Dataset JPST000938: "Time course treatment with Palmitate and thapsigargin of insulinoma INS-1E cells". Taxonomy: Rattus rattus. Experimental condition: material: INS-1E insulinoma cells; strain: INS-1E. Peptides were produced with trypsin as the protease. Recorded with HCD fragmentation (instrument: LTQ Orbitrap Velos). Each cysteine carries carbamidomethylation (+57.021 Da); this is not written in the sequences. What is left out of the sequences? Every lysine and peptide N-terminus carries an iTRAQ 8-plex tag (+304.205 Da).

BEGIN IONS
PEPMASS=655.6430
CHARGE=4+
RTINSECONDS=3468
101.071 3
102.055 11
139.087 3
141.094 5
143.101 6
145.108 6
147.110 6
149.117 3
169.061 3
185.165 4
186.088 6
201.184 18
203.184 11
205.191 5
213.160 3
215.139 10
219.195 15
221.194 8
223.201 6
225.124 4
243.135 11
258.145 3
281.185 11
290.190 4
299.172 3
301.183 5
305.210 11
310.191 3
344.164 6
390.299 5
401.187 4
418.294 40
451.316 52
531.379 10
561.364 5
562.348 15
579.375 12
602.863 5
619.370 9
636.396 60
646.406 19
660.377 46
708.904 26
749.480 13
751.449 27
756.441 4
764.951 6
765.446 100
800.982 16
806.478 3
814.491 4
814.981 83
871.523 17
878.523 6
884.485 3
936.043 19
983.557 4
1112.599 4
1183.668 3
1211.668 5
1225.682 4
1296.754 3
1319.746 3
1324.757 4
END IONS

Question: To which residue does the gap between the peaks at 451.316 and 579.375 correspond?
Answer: Gap: 128.059 | Match: glutamine (Q) | Residue mass: 128.059

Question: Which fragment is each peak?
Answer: 451.316 = y1 | 579.375 = y2 | 290.190 = y2^2 | 636.396 = y3 | 749.480 = y4 | 878.523 = y5 | 418.294 = b1 | 531.379 = b2 | 646.406 = b3 | 602.863 = b8^2 | 1319.746 = b9 | 660.377 = b9^2 | 708.904 = b10^2 | 765.446 = b11^2 | 814.981 = b12^2 | 871.523 = b13^2 | 936.043 = b14^2 | 561.364 = y2-H2O | 562.348 = y2-NH3 | 619.370 = y3-NH3 | 310.191 = y3-NH3^2 | 756.441 = b11-H2O^2 | 390.299 = a1 | 185.165 = internal LV-CO | 186.088 = internal GQ | 213.160 = internal LV | 215.139 = internal LT | 225.124 = internal IE-H2O | 243.135 = internal IE | 299.172 = internal LGQ | 101.071 = imm. Q | 102.055 = imm. E | 305.210 = whole tag

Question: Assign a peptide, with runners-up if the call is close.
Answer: IIDTSLTRDPLVIELGQK
Reliability: 0.99